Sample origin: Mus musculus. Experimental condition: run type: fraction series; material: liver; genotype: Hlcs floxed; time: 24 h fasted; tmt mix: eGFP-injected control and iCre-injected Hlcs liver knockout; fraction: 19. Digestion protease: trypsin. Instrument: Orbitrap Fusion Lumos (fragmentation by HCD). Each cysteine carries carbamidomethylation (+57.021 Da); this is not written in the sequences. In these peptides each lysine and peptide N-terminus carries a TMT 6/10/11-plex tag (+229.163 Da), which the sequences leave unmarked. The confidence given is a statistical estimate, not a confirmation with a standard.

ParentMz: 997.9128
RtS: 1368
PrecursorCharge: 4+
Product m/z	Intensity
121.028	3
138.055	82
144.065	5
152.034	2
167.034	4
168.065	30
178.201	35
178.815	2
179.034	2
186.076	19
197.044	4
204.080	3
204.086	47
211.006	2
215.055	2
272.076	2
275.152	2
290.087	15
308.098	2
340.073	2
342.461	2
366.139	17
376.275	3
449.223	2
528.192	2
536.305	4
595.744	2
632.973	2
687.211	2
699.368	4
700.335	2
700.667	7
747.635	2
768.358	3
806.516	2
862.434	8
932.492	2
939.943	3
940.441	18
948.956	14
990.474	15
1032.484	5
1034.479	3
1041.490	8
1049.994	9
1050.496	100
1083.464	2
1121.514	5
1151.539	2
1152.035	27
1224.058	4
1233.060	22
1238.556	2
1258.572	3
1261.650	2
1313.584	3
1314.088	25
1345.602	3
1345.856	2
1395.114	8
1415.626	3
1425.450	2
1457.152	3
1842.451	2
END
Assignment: AN(+2091.72)HSHSGDYYCK
Posterior probability: 90%
Elemental formula: C155[13C]8H252N26[15N]2O84S
Theoretical neutral mass: 3987.6238 Da
Error: -0.4 ppm
Explained intensity: 74%
Cleavages seen: 8 of 11
Observed mass: 3987.622 Da
Stretches of unproven order: A1-H3, G7-D8
Fragment ions: ox HexNAc fragment (138.055); ox HexNAc fragment (144.065); ox HexNAc-2H2O (168.065); ox HexNAc-H2O (186.076); ox HexNAc (204.086); ox NeuGc-H2O (290.087); ox NeuGc (308.098); ox HexHexNAc (366.139); y1 (376.275); ox Hex2HexNAc (528.192); y2 (536.305); Y0+++ (632.973); y3 (699.368); Y1+++ (700.667); Y2+++ (768.358); y4 (862.434); Y0++ (948.956); y6 (1034.479); Y1++ (1050.496); y7 (1121.514); Y2++ (1152.035); Y3++ (1233.060); y8 (1258.572); Y4++ (1314.088); y9 (1345.602); Y5++ (1395.114)